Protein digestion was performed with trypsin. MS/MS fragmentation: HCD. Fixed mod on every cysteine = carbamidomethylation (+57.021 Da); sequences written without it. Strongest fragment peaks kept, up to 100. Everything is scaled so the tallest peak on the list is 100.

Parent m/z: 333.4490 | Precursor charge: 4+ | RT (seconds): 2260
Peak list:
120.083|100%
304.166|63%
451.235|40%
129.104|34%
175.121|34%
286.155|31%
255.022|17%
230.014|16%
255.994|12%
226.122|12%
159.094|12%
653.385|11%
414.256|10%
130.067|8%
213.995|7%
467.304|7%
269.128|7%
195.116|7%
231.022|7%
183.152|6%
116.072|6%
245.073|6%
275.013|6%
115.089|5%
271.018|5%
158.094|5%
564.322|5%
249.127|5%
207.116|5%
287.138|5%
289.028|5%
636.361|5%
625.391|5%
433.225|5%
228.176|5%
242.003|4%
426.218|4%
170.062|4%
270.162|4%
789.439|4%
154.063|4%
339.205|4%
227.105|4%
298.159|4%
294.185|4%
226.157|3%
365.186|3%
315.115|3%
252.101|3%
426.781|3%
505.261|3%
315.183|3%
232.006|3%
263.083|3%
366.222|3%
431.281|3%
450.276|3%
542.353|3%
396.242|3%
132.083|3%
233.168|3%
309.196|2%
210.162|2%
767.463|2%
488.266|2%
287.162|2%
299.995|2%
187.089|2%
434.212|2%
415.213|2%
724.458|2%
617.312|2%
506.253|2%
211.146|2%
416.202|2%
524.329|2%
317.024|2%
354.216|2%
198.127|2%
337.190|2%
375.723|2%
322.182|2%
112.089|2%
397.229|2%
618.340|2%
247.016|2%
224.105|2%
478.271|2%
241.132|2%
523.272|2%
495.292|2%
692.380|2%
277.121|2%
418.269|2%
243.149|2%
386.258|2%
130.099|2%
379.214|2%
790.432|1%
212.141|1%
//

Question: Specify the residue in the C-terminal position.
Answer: That is arginine (R).

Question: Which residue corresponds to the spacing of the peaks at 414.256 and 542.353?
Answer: A gap of 128.097 fits lysine (K), residue mass 128.095.

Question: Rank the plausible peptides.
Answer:
1. KVWKPQLFER: very strong, 99%

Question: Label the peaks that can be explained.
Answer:
ion	m/z
R-NH3 immonium	112.089
F immonium	120.083
y1-NH3	158.094
W immonium	159.094
y1	175.121
b2-H2O	210.162
b2-NH3	211.146
y3^2	226.122
int(KP)	226.157
b2	228.176
int(FE-CO)	249.127
int(FE)	277.121
y2-H2O	286.155
y2-NH3	287.138
b7^3	294.185
y2	304.166
int(PQL)	339.205
int(KPQ)	354.216
b6-NH3^2	375.723
a3	386.258
b3-H2O	396.242
b3-NH3	397.229
b3	414.256
y3-H2O	433.225
y3-NH3	434.212
y3	451.235
int(KPQL)	467.304
b4	542.353
y4	564.322
y5	692.380
b6	767.463
y6	789.439

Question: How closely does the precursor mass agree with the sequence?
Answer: A theoretical m/z of 333.4462 puts the error at +8.4 ppm.

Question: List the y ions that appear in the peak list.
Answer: y1, y2, y3, y4, y5 and y6.